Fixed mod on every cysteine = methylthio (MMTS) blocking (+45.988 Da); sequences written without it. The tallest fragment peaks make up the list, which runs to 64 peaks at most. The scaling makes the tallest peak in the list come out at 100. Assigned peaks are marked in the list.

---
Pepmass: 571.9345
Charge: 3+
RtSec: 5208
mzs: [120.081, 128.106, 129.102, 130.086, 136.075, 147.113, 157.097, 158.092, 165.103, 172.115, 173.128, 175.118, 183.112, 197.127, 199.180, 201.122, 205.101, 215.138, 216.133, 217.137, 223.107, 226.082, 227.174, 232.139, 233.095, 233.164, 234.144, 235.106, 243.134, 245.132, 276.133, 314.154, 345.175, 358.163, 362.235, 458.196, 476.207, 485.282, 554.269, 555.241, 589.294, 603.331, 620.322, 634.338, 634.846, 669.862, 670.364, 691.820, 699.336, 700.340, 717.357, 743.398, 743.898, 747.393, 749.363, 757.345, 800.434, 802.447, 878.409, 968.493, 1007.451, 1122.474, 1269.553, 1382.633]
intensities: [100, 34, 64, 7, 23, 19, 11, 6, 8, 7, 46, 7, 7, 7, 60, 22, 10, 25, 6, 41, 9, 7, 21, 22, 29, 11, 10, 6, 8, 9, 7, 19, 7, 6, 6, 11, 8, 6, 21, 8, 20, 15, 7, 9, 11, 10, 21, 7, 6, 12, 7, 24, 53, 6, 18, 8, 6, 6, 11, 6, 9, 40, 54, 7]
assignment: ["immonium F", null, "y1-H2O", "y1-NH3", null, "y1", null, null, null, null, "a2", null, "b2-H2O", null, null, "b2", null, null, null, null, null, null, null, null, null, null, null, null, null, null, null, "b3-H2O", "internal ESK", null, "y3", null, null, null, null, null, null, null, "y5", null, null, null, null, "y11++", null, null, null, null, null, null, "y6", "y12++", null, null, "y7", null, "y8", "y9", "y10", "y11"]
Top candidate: VTMLFDEEEEESKK (confidence 98%)
Chemical formula: C73H116N16O29S; Calculated mass: 1712.7815 Da; Precursor mass error: +0.1 ppm; Explained intensity: 41%; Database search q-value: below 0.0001; Source protein: Probable serine/threonine-protein kinase HSL1 (HSL1, P34244); Protein positions: 1294-1307; Residues whose order the peaks leave open: V1-T2, S12-K13

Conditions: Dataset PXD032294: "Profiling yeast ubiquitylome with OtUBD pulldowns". Biological source: Saccharomyces cerevisiae. Sample details: material: whole cell lysate, affinity pulldown eluate; medium: YPD; time: mid-exponential phase. Enzymatic digestion was performed using trypsin. For these measurements the instrument was Q Exactive.